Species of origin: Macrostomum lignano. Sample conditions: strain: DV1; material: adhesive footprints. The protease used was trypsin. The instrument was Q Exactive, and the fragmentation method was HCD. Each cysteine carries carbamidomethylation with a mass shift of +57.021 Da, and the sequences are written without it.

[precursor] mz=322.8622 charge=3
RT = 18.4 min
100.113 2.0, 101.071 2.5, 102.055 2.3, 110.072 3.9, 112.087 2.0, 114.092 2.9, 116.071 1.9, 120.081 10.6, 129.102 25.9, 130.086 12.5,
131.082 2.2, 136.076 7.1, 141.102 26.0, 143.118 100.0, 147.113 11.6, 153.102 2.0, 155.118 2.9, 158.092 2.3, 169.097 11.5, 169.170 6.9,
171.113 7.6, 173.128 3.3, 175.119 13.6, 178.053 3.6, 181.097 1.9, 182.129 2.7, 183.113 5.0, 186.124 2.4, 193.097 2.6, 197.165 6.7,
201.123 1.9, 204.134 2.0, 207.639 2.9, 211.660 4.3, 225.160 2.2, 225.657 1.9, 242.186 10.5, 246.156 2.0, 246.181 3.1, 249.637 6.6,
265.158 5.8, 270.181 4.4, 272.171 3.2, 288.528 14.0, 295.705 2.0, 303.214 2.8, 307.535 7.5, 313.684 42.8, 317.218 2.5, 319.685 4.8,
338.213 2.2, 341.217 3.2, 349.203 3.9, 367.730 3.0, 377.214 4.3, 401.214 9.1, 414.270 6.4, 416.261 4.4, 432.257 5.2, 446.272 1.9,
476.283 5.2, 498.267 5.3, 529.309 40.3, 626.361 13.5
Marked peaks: 147.113 is y1; 341.217 is y3; 171.113 is y3++; 626.361 is b6; 313.684 is b6++; 129.102 is y1-H2O; 130.086 is y1-NH3; 112.087 is Imm-R-NH3
Assignment: LRAPTSPPK (confidence 85%)
Modified residues: none
Theoretical neutral mass: 965.5658 Da
Share of listed intensity explained: 23%
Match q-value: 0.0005
Species: Macrostomum lignano
Precursor neutral mass: 965.565 Da